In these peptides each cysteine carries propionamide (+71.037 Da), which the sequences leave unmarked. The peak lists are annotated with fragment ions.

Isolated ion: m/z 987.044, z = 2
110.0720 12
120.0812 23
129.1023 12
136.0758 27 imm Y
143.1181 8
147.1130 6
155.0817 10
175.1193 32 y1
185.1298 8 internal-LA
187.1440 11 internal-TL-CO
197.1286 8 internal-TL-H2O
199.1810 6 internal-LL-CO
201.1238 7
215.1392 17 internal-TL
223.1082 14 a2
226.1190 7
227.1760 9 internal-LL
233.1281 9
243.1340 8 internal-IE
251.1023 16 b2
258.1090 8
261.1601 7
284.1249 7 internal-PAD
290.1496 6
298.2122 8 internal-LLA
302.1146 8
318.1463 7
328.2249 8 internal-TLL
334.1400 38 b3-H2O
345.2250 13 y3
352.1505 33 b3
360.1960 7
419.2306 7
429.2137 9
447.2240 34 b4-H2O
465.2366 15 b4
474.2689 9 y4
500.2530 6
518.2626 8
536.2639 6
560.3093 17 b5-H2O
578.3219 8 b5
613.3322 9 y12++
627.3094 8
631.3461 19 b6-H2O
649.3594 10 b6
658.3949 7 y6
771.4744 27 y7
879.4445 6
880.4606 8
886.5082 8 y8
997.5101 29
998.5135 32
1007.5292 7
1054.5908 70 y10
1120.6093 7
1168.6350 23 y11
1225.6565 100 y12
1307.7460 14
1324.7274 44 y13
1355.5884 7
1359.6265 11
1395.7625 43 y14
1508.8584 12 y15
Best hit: SYTLLAVGNPADLAIEAVR
Probability: 99%
Theoretical neutral mass: 1972.0629 Da; Cleavages seen: 14 of 18; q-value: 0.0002; Precursor neutral mass: 1972.073 Da

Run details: The enzyme used for digestion was trypsin. These spectra were measured on Q Exactive.